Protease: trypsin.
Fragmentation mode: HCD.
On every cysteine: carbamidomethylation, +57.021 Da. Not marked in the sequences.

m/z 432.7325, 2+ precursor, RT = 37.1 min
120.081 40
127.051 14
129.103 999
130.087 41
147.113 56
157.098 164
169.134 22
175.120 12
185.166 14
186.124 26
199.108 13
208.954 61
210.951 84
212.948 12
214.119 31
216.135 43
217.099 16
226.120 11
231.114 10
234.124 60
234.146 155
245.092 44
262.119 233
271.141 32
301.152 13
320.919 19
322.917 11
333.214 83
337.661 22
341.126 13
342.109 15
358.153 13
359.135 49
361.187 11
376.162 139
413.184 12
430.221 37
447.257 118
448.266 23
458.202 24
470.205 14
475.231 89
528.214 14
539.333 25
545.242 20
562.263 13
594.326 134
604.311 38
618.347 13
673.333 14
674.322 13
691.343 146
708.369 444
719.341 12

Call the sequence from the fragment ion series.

The precursor at m/z 432.7325 with charge 2+ has a neutral mass of 863.450 Da.

From the C-terminus, the y series, with water plus one proton (19.018) as its origin:
y1 147.113: +128.095 = K
y2 234.146: +87.033 = S
y3 333.214: +99.068 = V
y4 447.257: +114.043 = N
y5 594.326: +147.069 = F
y6 708.369: +114.043 = N
How far from the last y ion to MH+? 156.09 = maybe R, or G + V; order not shown

The b series is read from the N-terminus and starts from a proton (1.007):
b ion 157.098: +156.091 = maybe R, or G + V; order not shown
b ion 271.141: +114.043 = N

Combined: {156.091}NFNVSK. These steps give only the mass of each gap.

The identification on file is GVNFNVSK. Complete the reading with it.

156.091: GV, 156.090 by calculation
Its calculated mass is 863.450 Da, and the precursor gives 863.450.

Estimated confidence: almost certain
Fragment assignments: 120.081 [immonium F], 129.103 [a(2)], 130.087 [y(1)-NH3], 147.113 [y(1)], 157.098 [b(2)], 186.124 [internal VN-CO], 214.119 [internal VN], 216.135 [y(2)-H2O], 234.124 [internal NF-CO], 234.146 [y(2)], 262.119 [internal NF], 271.141 [b(3)], 301.152 [internal NVS], 333.214 [y(3)], 361.187 [internal VNF], 376.162 [internal NFN], 447.257 [y(4)], 475.231 [internal VNFN], 594.326 [y(5)], 691.343 [y(6)-NH3], 708.369 [y(6)]